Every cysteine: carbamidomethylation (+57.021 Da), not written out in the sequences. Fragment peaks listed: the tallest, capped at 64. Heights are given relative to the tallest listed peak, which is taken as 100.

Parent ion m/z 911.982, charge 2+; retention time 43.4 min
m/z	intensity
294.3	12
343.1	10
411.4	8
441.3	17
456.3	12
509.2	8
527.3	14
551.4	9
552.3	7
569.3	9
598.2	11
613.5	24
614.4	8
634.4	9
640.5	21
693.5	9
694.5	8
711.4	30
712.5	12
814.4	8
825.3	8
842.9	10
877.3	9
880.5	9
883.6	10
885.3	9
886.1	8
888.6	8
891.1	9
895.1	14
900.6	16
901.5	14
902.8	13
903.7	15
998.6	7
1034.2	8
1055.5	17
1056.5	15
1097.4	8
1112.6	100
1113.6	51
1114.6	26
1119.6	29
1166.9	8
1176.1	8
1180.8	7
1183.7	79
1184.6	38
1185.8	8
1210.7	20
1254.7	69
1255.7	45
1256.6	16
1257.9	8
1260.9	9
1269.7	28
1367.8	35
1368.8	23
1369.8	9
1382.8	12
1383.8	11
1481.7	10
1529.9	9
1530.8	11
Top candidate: IGGDILAAGDDLVTAFFK
ID confidence: 0.99
Elemental formula: C84H131N19O26
Explained intensity: 64%
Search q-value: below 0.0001
Observed mass: 1821.949 Da
Identified fragments:
ion	m/z
y10+	1112.6
y11+	1183.7
y12+	1254.7
y10+ isotope	1113.6
y12+ isotope	1255.7
y11+ isotope	1184.6
y13+	1367.8
b8+	711.4
y5+	613.5
y13+ isotope	1368.8
b7+	640.5
b13+	1210.7
y9+	1055.5
y3+	441.3
y9+ isotope	1056.5
y2+	294.3
b5+	456.3
y6+	712.5
b15+	1382.8
b15+ isotope	1383.8
b4+	343.1
b10+	883.6
b8-H2O+	693.5
b6-H2O+	551.4
b16+	1529.9
b6+	569.3
y5+ isotope	614.4
b11+	998.6

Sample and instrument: Sample from Eubacterium limosum. Sample details: strain: ATCC 8486; material: cells; medium: defined medium with 50 mM proline betaine; treatment: growth substrate proline betaine. Proteolysis was carried out with trypsin. Mass spectrometer: Orbitrap Fusion. Fragment tolerance: 0.5 m/z.